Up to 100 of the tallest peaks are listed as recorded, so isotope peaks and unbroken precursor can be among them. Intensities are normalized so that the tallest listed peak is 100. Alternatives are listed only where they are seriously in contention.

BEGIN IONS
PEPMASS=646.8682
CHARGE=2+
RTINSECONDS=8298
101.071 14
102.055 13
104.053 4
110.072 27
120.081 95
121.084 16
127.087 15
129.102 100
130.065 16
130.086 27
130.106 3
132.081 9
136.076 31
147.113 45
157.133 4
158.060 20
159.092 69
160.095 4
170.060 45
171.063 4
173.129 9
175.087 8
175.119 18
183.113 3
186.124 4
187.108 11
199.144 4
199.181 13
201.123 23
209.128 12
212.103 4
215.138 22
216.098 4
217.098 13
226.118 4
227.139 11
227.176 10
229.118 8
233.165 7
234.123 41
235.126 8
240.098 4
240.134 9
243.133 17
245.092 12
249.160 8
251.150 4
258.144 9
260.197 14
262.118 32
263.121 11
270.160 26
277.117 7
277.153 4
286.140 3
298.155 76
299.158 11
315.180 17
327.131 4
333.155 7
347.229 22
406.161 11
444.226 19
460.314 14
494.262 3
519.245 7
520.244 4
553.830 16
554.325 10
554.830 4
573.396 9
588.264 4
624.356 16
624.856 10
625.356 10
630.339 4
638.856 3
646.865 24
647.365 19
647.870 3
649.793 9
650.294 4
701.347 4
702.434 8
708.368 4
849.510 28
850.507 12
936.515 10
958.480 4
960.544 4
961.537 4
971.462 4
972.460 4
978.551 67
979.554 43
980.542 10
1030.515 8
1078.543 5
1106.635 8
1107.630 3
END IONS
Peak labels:
mz,ion
102.055,imm. E
120.081,imm. F
121.084,imm. F+i
129.102,y1-H2O
130.086,y1-NH3
130.106,y1-H2O+i
147.113,y1
159.092,imm. W
160.095,imm. W+i
260.197,y2
298.155,b2-NH3
299.158,b2-NH3+i
315.180,b2
347.229,y3
406.161,internal EFE
444.226,b3
460.314,y4
519.245,internal EFEI
520.244,internal EFEI+i
553.830,y9(2+)
573.396,y5
646.865,p(2+)
647.365,p(2+)+i
647.870,p(2+)+2i
702.434,y6
849.510,y7
850.507,y7+i
960.544,y8-H2O
961.537,y8-NH3
978.551,y8
979.554,y8+i
1106.635,y9
1107.630,y9+i
Candidate peptides:
  WKEFEIISLK [secure]
Elemental formula: C63H97N13O16
Explained intensity: 53%
Bonds covered: 9 of 9
Taxon: Homo sapiens
Neutral mass: 1291.722 Da

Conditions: Sample species: Homo sapiens. Digest: trypsin. The experiment used HCD for fragmentation.